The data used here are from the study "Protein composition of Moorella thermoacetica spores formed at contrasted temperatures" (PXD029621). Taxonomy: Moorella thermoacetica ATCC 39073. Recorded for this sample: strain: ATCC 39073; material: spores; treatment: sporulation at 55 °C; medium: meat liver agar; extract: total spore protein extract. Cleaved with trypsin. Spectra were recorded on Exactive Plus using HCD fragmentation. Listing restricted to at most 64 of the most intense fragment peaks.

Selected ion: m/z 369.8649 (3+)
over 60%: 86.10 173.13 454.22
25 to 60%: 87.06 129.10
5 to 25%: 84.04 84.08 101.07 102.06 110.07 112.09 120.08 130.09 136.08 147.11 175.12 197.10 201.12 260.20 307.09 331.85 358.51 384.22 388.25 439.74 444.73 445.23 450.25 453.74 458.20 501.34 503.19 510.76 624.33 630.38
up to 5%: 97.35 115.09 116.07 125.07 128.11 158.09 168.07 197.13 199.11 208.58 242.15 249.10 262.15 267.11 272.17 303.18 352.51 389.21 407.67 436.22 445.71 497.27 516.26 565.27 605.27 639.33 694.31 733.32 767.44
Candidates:
* NPEHELQIK, probability 0.99
Mods: none
Theoretical neutral mass: 1106.5720 Da
Explained intensity: 41%
Cleavages seen: 7 of 8
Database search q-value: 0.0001
Measured neutral mass: 1106.573 Da
Residues whose order the peaks leave open: P2-E3
Annotation: y1 +K (147.11) | y2 +I (260.20) | y3 +Q (388.25) | y4 +L (501.34) | y5 +E (630.38) | y6 +H (767.44) | y6²⁺ (384.22) | y8²⁺ +PE (497.27) | y8³⁺ (331.85) | y1-H2O (129.10) | y1-NH3 (130.09) | y7-H2O²⁺ (439.74) | a1 (87.06) | imm(E-H2O) (84.04) | imm(K-NH3) (84.08) | imm(L/I) (86.10) | imm(Q) (101.07) | imm(E) (102.06) | imm(H) (110.07)